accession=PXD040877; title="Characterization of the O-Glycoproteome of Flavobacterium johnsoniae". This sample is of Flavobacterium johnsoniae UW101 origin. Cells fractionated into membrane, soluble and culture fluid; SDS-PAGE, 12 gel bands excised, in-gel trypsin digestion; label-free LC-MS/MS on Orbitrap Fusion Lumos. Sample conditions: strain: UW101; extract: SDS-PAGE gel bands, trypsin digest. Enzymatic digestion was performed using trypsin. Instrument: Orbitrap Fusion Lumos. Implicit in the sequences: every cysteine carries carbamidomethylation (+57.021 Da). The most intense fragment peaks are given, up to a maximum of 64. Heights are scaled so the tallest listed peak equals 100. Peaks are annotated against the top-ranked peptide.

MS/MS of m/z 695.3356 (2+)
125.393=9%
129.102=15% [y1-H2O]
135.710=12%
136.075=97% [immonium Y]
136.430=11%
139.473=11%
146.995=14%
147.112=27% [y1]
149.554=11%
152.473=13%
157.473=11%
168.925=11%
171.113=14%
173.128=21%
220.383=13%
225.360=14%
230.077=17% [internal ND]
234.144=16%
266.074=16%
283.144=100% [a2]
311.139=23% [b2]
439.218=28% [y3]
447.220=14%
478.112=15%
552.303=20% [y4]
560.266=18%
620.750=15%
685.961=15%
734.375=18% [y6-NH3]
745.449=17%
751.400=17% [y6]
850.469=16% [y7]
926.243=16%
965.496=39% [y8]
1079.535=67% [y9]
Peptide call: FYNDVQALYEK
Conf.: firm
Modified residues: none
Chemical formula: C65H92N14O20
Monoisotopic mass: 1388.6612 Da
Bonds covered: 7 of 10
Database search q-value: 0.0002
Protein match: 2-nitropropane dioxygenase, NPD (Fjoh_2390, A5FH94)
Location: 236-246
Observed mass: 1388.657 Da
Residues whose order the peaks leave open: F1-Y2, Q6-A7, Y9-E10